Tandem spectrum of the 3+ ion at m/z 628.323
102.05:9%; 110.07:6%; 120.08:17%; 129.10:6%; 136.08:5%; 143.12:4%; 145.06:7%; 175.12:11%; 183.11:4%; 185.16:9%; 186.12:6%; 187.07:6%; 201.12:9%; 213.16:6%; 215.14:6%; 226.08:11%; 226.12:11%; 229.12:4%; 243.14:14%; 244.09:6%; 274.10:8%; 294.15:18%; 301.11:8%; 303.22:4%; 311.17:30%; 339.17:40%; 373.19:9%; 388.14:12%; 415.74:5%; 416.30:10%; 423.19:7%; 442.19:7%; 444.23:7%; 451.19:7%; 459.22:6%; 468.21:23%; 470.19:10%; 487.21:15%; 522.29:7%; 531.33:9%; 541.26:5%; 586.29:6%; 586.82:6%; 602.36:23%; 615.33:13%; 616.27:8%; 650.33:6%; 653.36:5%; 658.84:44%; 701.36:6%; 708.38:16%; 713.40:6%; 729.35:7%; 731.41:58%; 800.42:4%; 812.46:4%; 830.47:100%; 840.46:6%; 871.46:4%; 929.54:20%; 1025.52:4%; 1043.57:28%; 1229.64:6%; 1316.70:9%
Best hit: [Glu->pyro-Glu]-ENLEVSGENVVEADLKR
Confidence: 65%
Other candidates: none
Neutral mass: 1881.947 Da
Labelled peaks:
m/z 102.05: E immonium
m/z 145.06: internal SG
m/z 175.12: y1
m/z 187.07: internal GE
m/z 201.12: internal EV-CO
m/z 215.14: internal LE-CO
m/z 226.08: b2
m/z 229.12: internal EV
m/z 243.14: internal LE
m/z 244.09: internal EN
m/z 274.10: internal SGE
m/z 301.11: internal GEN
m/z 303.22: y2
m/z 311.17: a3
m/z 339.17: b3
m/z 388.14: internal SGEN
m/z 415.74: y7++
m/z 416.30: y3
m/z 451.19: b4-NH3
m/z 468.21: b4
m/z 522.29: y9++
m/z 531.33: y4
m/z 586.82: y10++
m/z 602.36: y5
m/z 615.33: y11++
m/z 650.33: y12-NH3++
m/z 658.84: y12++
m/z 708.38: y13++
m/z 713.40: y6-H2O
m/z 731.41: y6
m/z 812.46: y7-H2O
m/z 830.47: y7
m/z 929.54: y8
m/z 1043.57: y9
m/z 1229.64: y11
m/z 1316.70: y12

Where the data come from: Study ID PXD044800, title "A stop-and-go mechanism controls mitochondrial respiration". The sample was prepared from Saccharomyces cerevisiae. The study asks how assembly of respiratory complex IV and ATP synthase (complex V) is coordinated in yeast mitochondria, identifying the protein Mra1 as a brake on complex IV assembly. Mitochondria from wild-type and knockout yeast were analysed by complexome profiling (blue-native gel slices) and by differential label-free proteomics of triplicate mitochondrial preparations. Sample details: material: mitochondria. Protease used: trypsin. Source instrument: Orbitrap Exploris 480.